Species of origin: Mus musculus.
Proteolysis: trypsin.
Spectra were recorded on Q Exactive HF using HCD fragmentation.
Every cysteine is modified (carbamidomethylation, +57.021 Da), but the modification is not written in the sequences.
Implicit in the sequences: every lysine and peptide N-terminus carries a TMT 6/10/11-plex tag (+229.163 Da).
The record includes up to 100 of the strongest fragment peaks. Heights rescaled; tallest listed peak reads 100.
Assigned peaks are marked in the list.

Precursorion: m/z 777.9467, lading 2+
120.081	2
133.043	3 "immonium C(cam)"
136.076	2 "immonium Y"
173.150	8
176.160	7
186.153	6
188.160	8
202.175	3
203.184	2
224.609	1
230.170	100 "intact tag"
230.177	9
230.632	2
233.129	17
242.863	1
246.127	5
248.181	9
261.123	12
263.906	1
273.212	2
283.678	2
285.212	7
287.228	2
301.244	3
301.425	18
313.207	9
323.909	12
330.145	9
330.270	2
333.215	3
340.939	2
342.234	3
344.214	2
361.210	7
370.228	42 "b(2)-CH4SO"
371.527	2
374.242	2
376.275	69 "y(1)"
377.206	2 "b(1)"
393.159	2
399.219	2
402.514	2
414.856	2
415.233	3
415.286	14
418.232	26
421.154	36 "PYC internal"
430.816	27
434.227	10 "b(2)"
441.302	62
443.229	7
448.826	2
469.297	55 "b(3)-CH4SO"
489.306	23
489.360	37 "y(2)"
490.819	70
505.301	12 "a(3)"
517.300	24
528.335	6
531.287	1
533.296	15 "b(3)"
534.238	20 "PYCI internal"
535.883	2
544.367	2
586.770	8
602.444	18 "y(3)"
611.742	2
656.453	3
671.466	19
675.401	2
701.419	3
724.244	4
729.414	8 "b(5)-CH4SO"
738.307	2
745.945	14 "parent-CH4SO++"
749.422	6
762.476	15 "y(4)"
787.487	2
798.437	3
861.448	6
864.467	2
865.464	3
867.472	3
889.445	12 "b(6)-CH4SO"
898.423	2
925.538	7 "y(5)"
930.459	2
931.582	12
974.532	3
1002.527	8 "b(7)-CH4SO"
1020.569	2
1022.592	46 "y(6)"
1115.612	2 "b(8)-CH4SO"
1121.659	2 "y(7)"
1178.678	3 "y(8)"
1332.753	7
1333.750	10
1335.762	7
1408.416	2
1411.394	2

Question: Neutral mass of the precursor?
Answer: 1553.879 Da, which is the difference m/z − 1.00728 multiplied by 2.

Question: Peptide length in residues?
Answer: Residue count: 9.

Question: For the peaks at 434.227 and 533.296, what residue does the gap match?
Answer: The match is valine (V): gap 99.069, residue mass 99.068.

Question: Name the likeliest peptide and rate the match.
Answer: M(ox)GVPYCIIK (prob. 99%)

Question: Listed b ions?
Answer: b1, b2 and b3.